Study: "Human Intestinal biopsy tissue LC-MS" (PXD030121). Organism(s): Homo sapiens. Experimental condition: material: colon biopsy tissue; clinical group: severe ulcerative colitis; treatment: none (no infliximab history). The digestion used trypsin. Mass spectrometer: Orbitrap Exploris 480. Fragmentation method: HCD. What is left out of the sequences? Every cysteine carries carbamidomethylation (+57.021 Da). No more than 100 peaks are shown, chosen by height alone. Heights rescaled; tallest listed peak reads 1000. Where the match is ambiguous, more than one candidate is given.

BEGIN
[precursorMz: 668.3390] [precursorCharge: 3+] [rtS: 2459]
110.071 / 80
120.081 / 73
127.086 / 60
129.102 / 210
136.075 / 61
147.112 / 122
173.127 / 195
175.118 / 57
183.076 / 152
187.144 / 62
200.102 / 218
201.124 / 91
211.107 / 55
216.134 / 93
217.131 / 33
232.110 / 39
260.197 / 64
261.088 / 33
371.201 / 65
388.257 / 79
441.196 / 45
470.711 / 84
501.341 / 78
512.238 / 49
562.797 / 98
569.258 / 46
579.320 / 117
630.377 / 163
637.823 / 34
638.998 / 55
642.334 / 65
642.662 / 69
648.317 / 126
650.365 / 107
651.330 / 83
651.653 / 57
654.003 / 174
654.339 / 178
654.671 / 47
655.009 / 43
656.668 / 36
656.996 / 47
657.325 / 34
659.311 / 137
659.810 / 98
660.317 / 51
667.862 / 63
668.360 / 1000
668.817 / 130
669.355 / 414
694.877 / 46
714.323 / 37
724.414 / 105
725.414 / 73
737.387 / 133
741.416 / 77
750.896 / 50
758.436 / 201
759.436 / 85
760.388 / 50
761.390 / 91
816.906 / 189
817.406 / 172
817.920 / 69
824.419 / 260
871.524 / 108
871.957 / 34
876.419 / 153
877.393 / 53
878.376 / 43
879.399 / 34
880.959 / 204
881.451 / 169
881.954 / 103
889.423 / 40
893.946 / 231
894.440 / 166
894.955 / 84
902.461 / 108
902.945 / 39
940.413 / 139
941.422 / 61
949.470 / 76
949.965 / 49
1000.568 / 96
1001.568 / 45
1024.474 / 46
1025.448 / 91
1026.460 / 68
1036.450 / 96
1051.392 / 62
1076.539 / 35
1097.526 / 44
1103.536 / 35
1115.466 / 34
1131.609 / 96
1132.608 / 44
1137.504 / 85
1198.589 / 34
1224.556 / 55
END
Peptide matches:
1. AQK(+43.01)DEEKMEIQEIQLK, probability 90%
Modified residues: carbamylation on K3; Theoretical neutral mass: 2002.0041 Da; Intensity explained: 29%; Backbone bonds with an ion: 12 of 15; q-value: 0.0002; Protein match: Tropomyosin alpha-1 chain (TPM1, P09493); Location: 134-149; Observed mass: 2001.995 Da
Assignments: 893.946 (y14-NH3++), 200.102 (b2), 129.102 (y1-H2O), 758.436 (y6), 816.906 (y13++), 817.406 (y13++ isotope), 894.440 (y14-NH3++ isotope), 630.377 (y5), 183.076 (b2-NH3), 147.112 (y1), 902.461 (y14++), 871.524 (y7), 1000.568 (y8), 1131.609 (y9), 759.436 (y6 isotope), 388.257 (y3), 501.341 (y4), 741.416 (y6-NH3), 371.201 (b3), 260.197 (y2), 750.896 (y12-NH3++), 694.877 (y11++), 1001.568 (y8 isotope), 1132.608 (y9 isotope), 1115.466 (b9-NH3)